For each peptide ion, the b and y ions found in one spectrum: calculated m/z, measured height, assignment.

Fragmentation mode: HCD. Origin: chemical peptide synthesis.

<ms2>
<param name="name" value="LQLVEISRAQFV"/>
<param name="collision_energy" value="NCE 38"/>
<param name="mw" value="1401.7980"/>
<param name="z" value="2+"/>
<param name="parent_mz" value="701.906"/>
<mz_values>1161.663 1138.658 1048.579 1010.599 949.510 939.562 820.468 707.383 620.352 583.345 454.302 355.234 265.155 242.150 118.086</mz_values>
<intensity_values>0.44 0.04 0.37 0.01 0.48 0.03 0.20 0.17 0.04 0.01 0.02 0.26 0.08 1.00 0.02</intensity_values>
<assignment>"y10" "b10" "y9" "b9" "y8" "b8" "y7" "y6" "y5" "b5" "b4" "b3" "y2" "b2" "y1"</assignment>
</ms2>

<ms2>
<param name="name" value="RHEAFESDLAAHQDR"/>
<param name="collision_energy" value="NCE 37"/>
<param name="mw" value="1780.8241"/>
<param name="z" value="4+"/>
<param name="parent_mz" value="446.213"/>
<mz_values>1141.523 1012.481 972.417 925.449 810.422 770.358 697.338 680.318 641.315 626.300 571.265 555.263 506.744 494.247 486.712 463.228 429.199 423.210 418.204 405.714 386.184 385.683 349.172 321.161 313.654 294.167 290.146 278.135 247.627 212.109 175.119 147.587</mz_values>
<intensity_values>0.03 0.12 0.14 0.09 0.20 0.06 0.74 0.06 0.29 0.86 0.02 0.74 0.13 1.00 0.13 0.07 0.04 0.79 0.55 0.18 0.06 0.11 0.24 0.06 0.19 0.78 0.14 0.49 0.55 0.65 0.47 0.25</intensity_values>
<assignment>"y10" "y9" "b8" "y8" "y7" "b6" "y6" "y12++" "b5" "y5" "y10++" "y4" "y9++" "b4" "b8++" "y8++" "b7++" "b3" "y3" "y7++" "b10+++" "b6++" "y6++" "b5++" "y5++" "b2" "y2" "y4++" "b4++" "b3++" "y1" "b2++"</assignment>
</ms2>

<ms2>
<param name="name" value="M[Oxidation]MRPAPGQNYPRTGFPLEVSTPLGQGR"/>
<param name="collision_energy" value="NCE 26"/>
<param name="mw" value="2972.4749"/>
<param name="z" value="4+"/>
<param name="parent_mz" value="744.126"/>
<mz_values>1174.070 1123.546 1080.030 1043.548 1030.496 965.974 914.505 906.492 899.140 885.407 860.906 815.437 787.372 757.348 749.366 728.405 687.333 644.319 627.357 606.624 603.274 581.760 574.273 530.305 500.229 443.207 417.220 364.706 360.199 314.182 232.140 175.119</mz_values>
<intensity_values>0.06 0.04 0.12 0.04 0.64 0.39 0.08 0.01 0.03 0.02 0.86 0.30 0.05 0.02 0.03 0.17 0.10 0.03 1.00 0.04 0.03 0.05 0.09 0.07 0.04 0.02 0.15 0.06 0.02 0.26 0.01 0.04</intensity_values>
<assignment>"b21++" "b20++" "b19++" "y10" "b18++" "b17++" "y9" "y17++" "y25+++" "b8" "b15++" "y8" "b14++" "b7" "b20+++" "y7" "b18+++" "b17+++" "y6" "b16+++" "b5" "b10++" "b15+++" "y5" "b9++" "b8++" "y4" "y7++" "y3" "y6++" "y2" "y1"</assignment>
</ms2>

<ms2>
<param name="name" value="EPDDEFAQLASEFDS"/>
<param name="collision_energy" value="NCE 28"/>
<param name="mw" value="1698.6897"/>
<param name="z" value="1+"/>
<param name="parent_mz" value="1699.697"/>
<mz_values>1332.559 1203.516 1116.484 1045.447 932.363 896.400 804.305 733.268 457.157</mz_values>
<intensity_values>0.23 0.18 0.84 1.00 0.84 0.37 0.32 0.27 0.32</intensity_values>
<assignment>"b12" "b11" "b10" "b9" "b8" "y8" "b7" "b6" "b4"</assignment>
</ms2>

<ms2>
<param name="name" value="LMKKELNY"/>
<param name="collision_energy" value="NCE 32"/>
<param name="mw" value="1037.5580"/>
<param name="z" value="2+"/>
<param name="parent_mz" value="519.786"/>
<mz_values>925.481 857.491 794.441 743.448 666.346 630.364 463.244 429.249 409.208 397.724 296.124 245.132 182.081</mz_values>
<intensity_values>0.37 0.11 0.87 0.29 0.30 0.25 0.37 0.06 0.07 0.14 0.16 0.15 1.00</intensity_values>
<assignment>"y7" "b7" "y6" "b6" "y5" "b5" "y7++" "b7++" "y3" "y6++" "y2" "b2" "y1"</assignment>
</ms2>

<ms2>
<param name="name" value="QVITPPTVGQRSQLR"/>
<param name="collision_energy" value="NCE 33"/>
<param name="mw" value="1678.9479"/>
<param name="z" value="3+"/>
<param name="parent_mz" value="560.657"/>
<mz_values>776.452 726.918 670.376 619.852 571.325 522.799 341.218 228.134 175.119</mz_values>
<intensity_values>0.04 0.69 0.46 1.00 0.24 0.02 0.02 0.08 0.04</intensity_values>
<assignment>"y14++" "y13++" "y12++" "y11++" "y10++" "y9++" "b3" "b2" "y1"</assignment>
</ms2>

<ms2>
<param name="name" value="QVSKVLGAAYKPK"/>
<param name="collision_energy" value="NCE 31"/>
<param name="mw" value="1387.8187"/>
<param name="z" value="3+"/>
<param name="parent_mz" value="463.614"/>
<mz_values>946.572 847.504 734.420 677.398 630.887 621.864 606.361 581.353 542.330 537.837 535.324 509.290 473.790 443.261 424.255 372.261 367.713 339.203 315.166 303.684 268.166 244.166 228.134 147.113</mz_values>
<intensity_values>0.12 0.24 1.00 0.30 0.09 0.05 0.71 0.46 0.04 0.07 0.60 0.01 0.02 0.05 0.13 0.28 0.18 0.17 0.02 0.28 0.09 0.80 0.09 0.21</intensity_values>
<assignment>"y9" "y8" "y7" "y6" "y12++" "b12++" "y5" "y11++" "b5" "y10++" "y4" "b10++" "y9++" "b4" "y8++" "y3" "y7++" "y6++" "b3" "y5++" "y4++" "y2" "b2" "y1"</assignment>
</ms2>

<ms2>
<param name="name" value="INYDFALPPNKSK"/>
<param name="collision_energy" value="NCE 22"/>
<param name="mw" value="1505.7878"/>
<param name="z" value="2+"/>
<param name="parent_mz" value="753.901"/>
<mz_values>1116.605 1001.578 854.509 837.414 783.472 724.330 697.359 670.388 653.293 640.338 573.336 506.225 362.240 228.134 147.113</mz_values>
<intensity_values>0.09 0.16 0.16 0.21 0.16 0.23 0.21 1.00 0.03 0.18 0.03 0.09 0.03 0.28 0.05</intensity_values>
<assignment>"y10" "y9" "y8" "b7" "y7" "b6" "y12++" "y6" "b5" "y11++" "y5" "b4" "y3" "b2" "y1"</assignment>
</ms2>

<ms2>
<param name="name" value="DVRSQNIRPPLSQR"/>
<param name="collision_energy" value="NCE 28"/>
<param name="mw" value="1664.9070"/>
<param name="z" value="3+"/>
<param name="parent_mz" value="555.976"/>
<mz_values>746.405 697.399 682.376 648.363 638.860 485.265 458.236 349.203 175.119</mz_values>
<intensity_values>0.50 0.87 0.25 0.50 0.25 1.00 0.25 0.25 0.37</intensity_values>
<assignment>"b13++" "y6" "b12++" "y11++" "b11++" "b8++" "b4" "y6++" "y1"</assignment>
</ms2>

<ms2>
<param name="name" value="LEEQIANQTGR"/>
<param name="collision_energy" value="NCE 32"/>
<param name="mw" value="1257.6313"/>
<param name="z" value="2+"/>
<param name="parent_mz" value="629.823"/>
<mz_values>1145.555 1016.512 887.469 759.411 646.327 613.319 575.290 500.235 461.247 380.209 372.177 333.188 243.134 232.140 175.119</mz_values>
<intensity_values>0.05 0.29 0.21 0.46 1.00 0.03 0.33 0.15 0.11 0.01 0.12 0.12 0.47 0.08 0.04</intensity_values>
<assignment>"y10" "y9" "y8" "y7" "y6" "b5" "y5" "b4" "y4" "y7++" "b3" "y3" "b2" "y2" "y1"</assignment>
</ms2>